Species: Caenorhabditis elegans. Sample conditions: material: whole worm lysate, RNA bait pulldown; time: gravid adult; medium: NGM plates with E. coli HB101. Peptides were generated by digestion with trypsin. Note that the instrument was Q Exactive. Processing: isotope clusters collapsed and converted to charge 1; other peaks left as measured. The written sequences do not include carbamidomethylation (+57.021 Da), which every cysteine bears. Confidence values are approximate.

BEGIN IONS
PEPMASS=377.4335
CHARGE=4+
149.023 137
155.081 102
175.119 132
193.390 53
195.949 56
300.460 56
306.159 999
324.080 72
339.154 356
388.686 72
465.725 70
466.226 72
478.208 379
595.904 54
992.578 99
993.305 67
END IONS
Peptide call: N(+0.98)HSSIHVPGVGDMR
Estimated confidence: 85%
Monoisotopic mass: 1505.7045 Da | Error: +0.3 ppm | Intensity explained: 79% | Backbone bonds with an ion: 6 of 13 | Protein match: Bms1-type G domain-containing protein (CELE_Y61A9LA.10, Q9N306) | Location: 290-303 | Protein's organism: Caenorhabditis elegans | Neutral mass: 1505.705 Da
Assigned peaks:
y1 175.119
y2 306.159
y4 478.208
b6++ 339.154
b7++ 388.686
b9++ 465.725
int PG 155.081
b9++ 13C 466.226